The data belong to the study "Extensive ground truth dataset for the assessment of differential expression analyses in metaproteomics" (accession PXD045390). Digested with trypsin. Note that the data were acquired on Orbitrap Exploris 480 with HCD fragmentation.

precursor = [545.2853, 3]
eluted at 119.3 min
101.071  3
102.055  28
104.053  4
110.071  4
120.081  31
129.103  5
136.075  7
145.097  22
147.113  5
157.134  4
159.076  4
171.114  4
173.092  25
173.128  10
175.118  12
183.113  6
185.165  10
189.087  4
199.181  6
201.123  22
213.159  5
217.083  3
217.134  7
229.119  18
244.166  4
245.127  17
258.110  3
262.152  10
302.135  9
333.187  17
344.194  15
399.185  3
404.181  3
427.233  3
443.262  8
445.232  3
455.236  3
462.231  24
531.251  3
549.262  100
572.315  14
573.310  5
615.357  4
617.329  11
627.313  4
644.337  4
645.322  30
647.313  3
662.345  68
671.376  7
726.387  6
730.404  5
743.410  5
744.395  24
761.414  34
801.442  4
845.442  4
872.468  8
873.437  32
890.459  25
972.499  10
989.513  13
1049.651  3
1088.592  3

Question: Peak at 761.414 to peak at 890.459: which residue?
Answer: The observed gap, 129.045, agrees with the residue mass of glutamate (E), 129.043.

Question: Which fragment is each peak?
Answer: y1 = 175.12 | y2 = 262.15 | y3 = 333.19 | y4 = 462.23 | y5 = 549.26 | y6 = 662.35 | y7 = 761.41 | y8 = 890.46 | y9 = 989.51 | y10 = 1088.59 | b2 = 173.09 | b3 = 302.14 | b4 = 399.19 | b6 = 645.32 | b7 = 744.40 | b8 = 873.44 | b9 = 972.50 | y2-17 = 245.13 | y5-18 = 531.25 | y6-18 = 644.34 | y7-18 = 743.41 | b6-18 = 627.31 | b7-18 = 726.39 | a2 = 145.10 | a6 = 617.33 | a8 = 845.44 | AS internal = 159.08 | LS-28 internal = 173.13 | LS-18 internal = 183.11 | VL-28 internal = 185.17 | SE-28 internal = 189.09 | LS internal = 201.12 | VL internal = 213.16 | SE internal = 217.08 | VE internal = 229.12 | PFV internal = 344.19 | PFVV internal = 443.26 | PFVVEV internal = 671.38 | immonium E = 102.06 | immonium F = 120.08

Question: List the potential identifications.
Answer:
* TAEPFVVEVLSEASR (confidence 99%)

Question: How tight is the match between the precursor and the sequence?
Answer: Calculated m/z: 545.2859; error: -1.1 ppm.